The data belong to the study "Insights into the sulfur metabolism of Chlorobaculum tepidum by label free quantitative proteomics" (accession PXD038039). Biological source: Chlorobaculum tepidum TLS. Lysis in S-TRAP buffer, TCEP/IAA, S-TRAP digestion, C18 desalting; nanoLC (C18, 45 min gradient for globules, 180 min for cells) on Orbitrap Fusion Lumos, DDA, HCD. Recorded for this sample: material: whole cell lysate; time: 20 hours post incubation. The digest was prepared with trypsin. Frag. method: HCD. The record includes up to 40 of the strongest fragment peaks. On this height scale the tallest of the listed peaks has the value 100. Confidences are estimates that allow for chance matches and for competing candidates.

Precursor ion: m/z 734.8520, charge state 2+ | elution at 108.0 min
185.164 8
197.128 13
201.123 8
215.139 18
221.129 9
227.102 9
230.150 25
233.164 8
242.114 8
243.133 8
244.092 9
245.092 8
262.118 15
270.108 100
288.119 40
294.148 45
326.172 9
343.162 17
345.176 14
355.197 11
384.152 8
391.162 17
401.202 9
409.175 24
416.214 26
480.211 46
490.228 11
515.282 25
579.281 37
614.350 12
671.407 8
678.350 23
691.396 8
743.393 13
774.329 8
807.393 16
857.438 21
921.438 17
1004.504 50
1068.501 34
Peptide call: GTEIFNEVVADM[Oxidation]K (0.99)
Mods: oxidation on M12
Formula: C63H101N15O23S
Precursor mass error: -1.4 ppm
Bond coverage: 9 of 12
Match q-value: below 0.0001
From protein: Alanine--tRNA ligase (alaS, Q8KG04)
Species: Chlorobaculum tepidum
Stretches of unproven order: G1-E3, M12-K13
Peak assignments:
185.164 8 n/a
197.128 13 n/a
201.123 8 n/a
215.139 18 int. EI-CO
221.129 9 n/a
227.102 9 n/a
230.150 25 y2-CH4SO
233.164 8 n/a
242.114 8 n/a
243.133 8 int. EI
244.092 9 int. NE
245.092 8 n/a
262.118 15 int. FN
270.108 100 b3-H2O
288.119 40 b3
294.148 45 y2
326.172 9 n/a
343.162 17 int. NEV
345.176 14 y3-CH4SO
355.197 11 n/a
384.152 8 n/a
391.162 17 y3-H2O
401.202 9 b4
409.175 24 y3
416.214 26 y4-CH4SO
480.211 46 y4
490.228 11 int. FNEV
515.282 25 y5-CH4SO
579.281 37 y5
614.350 12 y6-CH4SO
671.407 8 n/a
678.350 23 y6
691.396 8 n/a
743.393 13 y7-CH4SO
774.329 8 b7-NH3
807.393 16 y7
857.438 21 y8-CH4SO
921.438 17 y8
1004.504 50 y9-CH4SO
1068.501 34 y9